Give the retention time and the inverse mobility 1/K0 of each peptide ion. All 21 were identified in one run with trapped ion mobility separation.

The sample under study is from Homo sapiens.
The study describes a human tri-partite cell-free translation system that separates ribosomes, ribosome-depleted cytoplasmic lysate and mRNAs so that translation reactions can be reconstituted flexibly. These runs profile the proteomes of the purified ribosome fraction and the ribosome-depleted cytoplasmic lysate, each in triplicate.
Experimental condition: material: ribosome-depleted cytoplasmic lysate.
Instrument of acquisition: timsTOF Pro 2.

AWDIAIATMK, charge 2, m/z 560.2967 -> 1/K0 0.885, RT 78.1 min
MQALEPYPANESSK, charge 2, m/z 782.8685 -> 1/K0 1.017, RT 45.1 min
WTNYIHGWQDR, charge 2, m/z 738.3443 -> 1/K0 1.016, RT 53.9 min
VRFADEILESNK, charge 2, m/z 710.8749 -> 1/K0 0.992, RT 57.7 min
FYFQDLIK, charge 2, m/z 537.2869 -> 1/K0 0.892, RT 87.0 min
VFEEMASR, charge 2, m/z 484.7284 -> 1/K0 0.796, RT 31.8 min
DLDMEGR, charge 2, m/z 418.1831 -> 1/K0 0.778, RT 24.9 min
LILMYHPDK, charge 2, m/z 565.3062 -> 1/K0 0.886, RT 50.7 min
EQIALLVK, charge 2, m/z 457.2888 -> 1/K0 0.834, RT 61.2 min
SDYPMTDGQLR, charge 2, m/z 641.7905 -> 1/K0 0.933, RT 42.5 min
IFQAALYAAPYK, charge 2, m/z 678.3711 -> 1/K0 1.025, RT 71.4 min
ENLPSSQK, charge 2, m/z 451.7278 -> 1/K0 0.783, RT 12.1 min
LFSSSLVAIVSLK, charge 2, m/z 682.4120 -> 1/K0 1.037, RT 102.3 min
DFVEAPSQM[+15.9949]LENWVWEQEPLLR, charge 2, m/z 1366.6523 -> 1/K0 1.350, RT 104.8 min
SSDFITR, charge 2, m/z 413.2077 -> 1/K0 0.741, RT 27.3 min
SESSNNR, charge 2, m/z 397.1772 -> 1/K0 0.729, RT 15.1 min
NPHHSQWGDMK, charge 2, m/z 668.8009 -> 1/K0 0.928, RT 12.3 min
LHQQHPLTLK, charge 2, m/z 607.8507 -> 1/K0 0.937, RT 17.3 min
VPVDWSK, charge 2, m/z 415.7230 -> 1/K0 0.746, RT 35.5 min
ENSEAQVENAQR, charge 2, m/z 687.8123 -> 1/K0 0.927, RT 13.6 min
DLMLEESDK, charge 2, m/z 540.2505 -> 1/K0 0.854, RT 44.6 min